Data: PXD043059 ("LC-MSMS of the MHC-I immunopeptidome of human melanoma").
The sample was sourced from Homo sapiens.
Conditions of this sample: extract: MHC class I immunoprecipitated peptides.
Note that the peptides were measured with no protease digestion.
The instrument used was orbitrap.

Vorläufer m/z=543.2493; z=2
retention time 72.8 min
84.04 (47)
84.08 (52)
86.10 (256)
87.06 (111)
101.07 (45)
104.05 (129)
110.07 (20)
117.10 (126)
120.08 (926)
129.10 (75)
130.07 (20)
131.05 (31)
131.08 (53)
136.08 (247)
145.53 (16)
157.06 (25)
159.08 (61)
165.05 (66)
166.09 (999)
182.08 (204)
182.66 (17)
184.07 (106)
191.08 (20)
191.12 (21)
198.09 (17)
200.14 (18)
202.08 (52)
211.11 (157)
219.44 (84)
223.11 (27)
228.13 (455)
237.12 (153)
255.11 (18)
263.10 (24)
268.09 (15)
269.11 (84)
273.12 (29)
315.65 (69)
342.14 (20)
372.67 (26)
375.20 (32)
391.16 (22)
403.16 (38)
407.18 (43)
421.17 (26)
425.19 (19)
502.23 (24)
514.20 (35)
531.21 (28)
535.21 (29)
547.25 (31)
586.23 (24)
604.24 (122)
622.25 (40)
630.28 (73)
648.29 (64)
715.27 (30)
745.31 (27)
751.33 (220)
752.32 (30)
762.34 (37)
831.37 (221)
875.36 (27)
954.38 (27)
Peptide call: VQFDGTNSAF
How sure: confident, 99%
Lower-ranked matches: n/a
Monoisotopic mass: 1084.4825 Da
Precursor mass error: +1.4 ppm
Intensity explained: 60%
Bond coverage: 6 of 9
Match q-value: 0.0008
Organism: Homo sapiens
Residues the ladder does not order: V1-Q2, D4-G5, T6-N7
Peak assignments:
y1	166.09
y2	237.12
b2	228.13
b3	375.20
b5	547.25
b7	762.34
y4-NH3	421.17
b2-NH3	211.11
b6-H2O	630.28
b7-NH3	745.31
b8-H2O	831.37
a2	200.14
int. GT-CO	131.08
int. GT	159.08
int. NS-H2O	184.07
int. NS	202.08
int. GTN-H2O	255.11
int. FD	263.10
int. GTN	273.12
int. QFD	391.16
Q-NH3 immonium	84.04
N immonium	87.06
Q immonium	101.07
F immonium	120.08